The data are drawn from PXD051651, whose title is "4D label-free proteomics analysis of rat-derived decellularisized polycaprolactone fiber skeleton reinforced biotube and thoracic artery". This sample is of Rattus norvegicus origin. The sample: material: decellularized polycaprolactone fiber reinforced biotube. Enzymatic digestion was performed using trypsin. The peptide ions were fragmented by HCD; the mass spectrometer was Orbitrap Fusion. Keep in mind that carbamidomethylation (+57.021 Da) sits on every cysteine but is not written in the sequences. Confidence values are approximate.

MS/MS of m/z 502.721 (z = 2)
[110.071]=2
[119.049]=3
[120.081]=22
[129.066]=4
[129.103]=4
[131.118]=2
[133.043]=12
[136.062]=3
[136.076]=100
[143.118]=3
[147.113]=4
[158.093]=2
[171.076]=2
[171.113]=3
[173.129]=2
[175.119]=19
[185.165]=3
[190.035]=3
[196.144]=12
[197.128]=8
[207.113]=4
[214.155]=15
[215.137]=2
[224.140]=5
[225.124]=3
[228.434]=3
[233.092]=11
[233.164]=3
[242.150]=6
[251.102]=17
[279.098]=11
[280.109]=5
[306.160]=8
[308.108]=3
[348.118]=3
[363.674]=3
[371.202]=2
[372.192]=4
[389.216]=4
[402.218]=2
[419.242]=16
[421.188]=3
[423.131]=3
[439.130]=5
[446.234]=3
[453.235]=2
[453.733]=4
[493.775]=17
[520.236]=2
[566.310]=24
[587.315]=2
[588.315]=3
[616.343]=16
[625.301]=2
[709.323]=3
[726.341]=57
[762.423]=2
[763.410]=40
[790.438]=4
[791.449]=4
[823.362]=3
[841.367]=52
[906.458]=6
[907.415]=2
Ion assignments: y1 at 175.119; y2 at 306.160; y3 at 419.242; y4 at 566.310; y5 at 726.341; y5 2+ at 363.674; y6 at 841.367; y6 2+ at 421.188; b2 at 279.098; b3 at 439.130; y1-NH3 at 158.093; y3-NH3 at 402.218; y5-NH3 at 709.323; y6-H2O at 823.362; a2 at 251.102; internal CF-CO at 280.109; internal CF at 308.108; internal DCF at 423.131; immonium F at 120.081; immonium C(cam) at 133.043; immonium Y at 136.076
Top candidate: YDCFLMR
Certainty: confident
Modifications: only the fixed ones | Molecular formula: C44H65N11O12S2 | Monoisotopic mass: 1003.4256 Da | Cleavages seen: 6 of 6 | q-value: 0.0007 | From protein: Steryl-sulfatase (Arsl, Q32KK0) | Residues: 253-259 | Order not fixed by the main ion series: none
Further peaks fit a co-eluting peptide: QIFLGGVDR [z=2] - b2 at 242.150; b3 at 389.216; y4 at 446.234; b6 at 616.343; y7 at 763.410